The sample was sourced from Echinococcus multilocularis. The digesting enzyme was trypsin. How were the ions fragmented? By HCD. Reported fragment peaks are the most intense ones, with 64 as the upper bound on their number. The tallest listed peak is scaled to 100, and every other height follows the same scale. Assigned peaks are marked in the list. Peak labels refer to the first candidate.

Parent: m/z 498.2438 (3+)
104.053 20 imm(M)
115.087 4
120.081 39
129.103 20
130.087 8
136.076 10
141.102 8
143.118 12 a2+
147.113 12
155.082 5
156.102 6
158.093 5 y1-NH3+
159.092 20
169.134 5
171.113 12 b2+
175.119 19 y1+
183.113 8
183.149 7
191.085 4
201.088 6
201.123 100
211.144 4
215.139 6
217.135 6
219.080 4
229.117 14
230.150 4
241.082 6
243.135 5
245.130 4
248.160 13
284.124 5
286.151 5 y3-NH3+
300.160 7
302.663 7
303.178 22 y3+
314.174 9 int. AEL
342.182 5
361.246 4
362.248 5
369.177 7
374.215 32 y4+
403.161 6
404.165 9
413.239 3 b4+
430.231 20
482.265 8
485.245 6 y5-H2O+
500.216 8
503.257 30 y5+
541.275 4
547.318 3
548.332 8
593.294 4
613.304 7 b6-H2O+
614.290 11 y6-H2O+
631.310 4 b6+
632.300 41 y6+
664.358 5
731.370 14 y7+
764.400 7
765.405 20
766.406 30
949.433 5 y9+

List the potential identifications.
VAELMSMVEEAGAR
Confidence: 0.99
Alternative assignments: none

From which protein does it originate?
Expressed protein (EmuJ_000990300, A0A068YFT6), residues 228 to 241.

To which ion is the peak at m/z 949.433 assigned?
m/z: 949.433 | Ion: y9+ | Description: the last 9 residues (SMVEEAGAR), charge 1+